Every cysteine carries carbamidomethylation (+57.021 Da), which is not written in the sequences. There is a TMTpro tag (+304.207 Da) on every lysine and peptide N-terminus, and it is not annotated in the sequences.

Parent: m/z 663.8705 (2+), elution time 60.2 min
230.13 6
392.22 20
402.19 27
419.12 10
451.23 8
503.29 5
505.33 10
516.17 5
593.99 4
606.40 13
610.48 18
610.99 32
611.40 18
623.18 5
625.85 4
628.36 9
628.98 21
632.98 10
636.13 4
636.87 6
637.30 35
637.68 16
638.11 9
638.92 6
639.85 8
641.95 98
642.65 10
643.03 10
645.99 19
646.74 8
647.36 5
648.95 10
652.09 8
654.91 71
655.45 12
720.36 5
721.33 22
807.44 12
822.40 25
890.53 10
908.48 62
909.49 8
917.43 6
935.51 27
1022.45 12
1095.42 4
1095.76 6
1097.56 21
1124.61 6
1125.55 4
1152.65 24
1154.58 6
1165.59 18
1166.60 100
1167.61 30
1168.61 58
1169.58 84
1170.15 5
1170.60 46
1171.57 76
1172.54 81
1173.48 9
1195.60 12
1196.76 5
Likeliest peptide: SLTGGSTPFR
How sure: 0.99
Chemical formula: C52[13C]7H96N14[15N]2O18
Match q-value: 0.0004
Species: Streptomyces formicae
Observed mass: 1325.726 Da
Order taken from the database: P8-F9
Annotation: 654.91 is parent-H2O^2+; 908.48 is b_7; 935.51 is y_9; 402.19 is y_3-NH3; 822.40 is y_8; 1152.65 is b_9; 721.33 is y_7; 392.22 is b_1; 606.40 is b_3; 807.44 is b_6; 419.12 is y_3; 890.53 is b_7-H2O; 505.33 is b_2; 909.49 is b_7 isotope; 1124.61 is a_9; 917.43 is y_9-H2O; 647.36 is y_6-NH3; 503.29 is y_4-NH3; 720.36 is b_5

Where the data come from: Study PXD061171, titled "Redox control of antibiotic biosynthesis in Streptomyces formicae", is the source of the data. Organism: Streptomyces formicae. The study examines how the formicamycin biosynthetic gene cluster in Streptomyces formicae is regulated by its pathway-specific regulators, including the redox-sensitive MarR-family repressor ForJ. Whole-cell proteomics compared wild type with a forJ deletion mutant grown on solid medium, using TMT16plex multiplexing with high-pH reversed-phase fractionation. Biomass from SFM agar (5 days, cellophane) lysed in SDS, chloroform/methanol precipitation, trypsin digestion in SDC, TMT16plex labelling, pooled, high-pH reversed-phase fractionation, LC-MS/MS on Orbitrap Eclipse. The sample: material: whole-cell biomass; medium: SFM agar; time: 5 days growth. Proteins were proteolysed with trypsin. Setup: Orbitrap Eclipse, CID. Expect fragment mass errors of up to 0.5 m/z.